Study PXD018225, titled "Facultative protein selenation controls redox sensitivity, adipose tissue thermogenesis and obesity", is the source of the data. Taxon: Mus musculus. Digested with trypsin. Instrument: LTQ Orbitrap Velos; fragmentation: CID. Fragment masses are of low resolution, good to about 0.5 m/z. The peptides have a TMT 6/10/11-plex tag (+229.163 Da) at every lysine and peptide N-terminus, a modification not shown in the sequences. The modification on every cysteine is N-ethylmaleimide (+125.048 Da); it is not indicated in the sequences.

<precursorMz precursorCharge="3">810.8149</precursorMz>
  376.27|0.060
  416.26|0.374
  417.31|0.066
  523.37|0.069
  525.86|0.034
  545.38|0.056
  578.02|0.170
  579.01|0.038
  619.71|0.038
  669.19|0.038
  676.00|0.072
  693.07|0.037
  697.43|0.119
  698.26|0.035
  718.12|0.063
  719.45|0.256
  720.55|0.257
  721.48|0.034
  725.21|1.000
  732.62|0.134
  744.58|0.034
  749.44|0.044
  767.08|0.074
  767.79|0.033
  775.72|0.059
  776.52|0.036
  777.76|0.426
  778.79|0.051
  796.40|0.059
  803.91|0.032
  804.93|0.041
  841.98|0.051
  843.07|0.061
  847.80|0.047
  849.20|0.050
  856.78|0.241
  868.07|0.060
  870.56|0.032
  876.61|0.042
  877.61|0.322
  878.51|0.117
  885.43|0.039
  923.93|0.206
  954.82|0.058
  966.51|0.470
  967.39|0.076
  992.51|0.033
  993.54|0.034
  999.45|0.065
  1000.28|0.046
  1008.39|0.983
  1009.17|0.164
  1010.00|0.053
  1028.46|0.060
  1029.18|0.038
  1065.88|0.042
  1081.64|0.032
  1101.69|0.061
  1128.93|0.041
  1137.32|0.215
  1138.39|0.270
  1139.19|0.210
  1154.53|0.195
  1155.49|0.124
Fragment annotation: {"y1 +K": 376.27, "y2 +F": 523.37, "y4 +PV": 719.45, "y6 +GT": 877.61, "y7 +D": 992.51, "y15++": 1008.39, "b2 +AD": 416.26, "b5 +PLA": 697.43, "b9": 1081.64, "b11++ +KD": 777.76, "b13++ +GT": 856.78, "b2 M+1": 417.31, "b5 M+1": 698.26, "y6 M+1": 878.51}
Assignment: ADPLALAAEKDGTPVFK [0.99]
Monoisotopic mass: 2429.4138 Da | Precursor mass error: +3.7 ppm | Matched intensity: 37% | Bonds covered: 8 of 16 | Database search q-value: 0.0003 | From protein: Mitochondrial 10-formyltetrahydrofolate dehydrogenase (Aldh1l2, Q8K009) | Residues: 61-77 | Species: Mus musculus